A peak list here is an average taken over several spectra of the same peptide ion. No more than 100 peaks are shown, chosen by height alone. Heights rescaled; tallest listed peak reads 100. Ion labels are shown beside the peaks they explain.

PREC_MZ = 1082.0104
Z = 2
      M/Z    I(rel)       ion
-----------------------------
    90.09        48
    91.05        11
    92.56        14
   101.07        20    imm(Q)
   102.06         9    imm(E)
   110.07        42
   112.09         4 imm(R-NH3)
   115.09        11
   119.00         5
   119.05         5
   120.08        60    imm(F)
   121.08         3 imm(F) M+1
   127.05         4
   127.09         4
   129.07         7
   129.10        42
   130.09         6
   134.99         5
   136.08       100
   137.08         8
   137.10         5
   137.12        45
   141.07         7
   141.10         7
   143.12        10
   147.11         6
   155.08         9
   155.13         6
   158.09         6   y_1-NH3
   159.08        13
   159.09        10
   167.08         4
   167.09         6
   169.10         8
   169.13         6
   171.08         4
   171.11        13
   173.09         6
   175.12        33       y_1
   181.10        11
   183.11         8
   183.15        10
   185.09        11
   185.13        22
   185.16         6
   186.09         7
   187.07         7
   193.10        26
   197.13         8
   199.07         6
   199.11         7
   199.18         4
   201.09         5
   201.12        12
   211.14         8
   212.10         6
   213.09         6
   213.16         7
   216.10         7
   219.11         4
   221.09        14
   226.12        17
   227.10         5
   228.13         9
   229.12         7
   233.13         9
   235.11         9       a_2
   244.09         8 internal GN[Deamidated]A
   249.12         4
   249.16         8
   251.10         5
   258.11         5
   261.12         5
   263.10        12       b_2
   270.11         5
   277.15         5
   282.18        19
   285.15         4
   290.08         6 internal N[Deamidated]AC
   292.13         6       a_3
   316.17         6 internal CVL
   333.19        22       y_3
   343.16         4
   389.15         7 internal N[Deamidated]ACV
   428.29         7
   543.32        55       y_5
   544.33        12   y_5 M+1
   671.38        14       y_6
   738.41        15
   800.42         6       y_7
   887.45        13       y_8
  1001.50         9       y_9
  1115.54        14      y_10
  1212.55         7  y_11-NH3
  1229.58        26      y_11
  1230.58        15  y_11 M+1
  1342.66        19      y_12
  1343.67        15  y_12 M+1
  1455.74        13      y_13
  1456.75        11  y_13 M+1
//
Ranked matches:
- FDGN[Deamidated]ACVLLNNNSEQPIGTR, probability 99%
Elemental formula: C90H143N27O33S
Share of listed intensity explained: 35%
Protein: Large ribosomal subunit protein uL14 (rplN, P0ADY3)
Residues whose order the peaks leave open: F1-D2, G3-V7, P16-I17, G18-T19

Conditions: The sample is from Escherichia coli. Fragmented by HCD.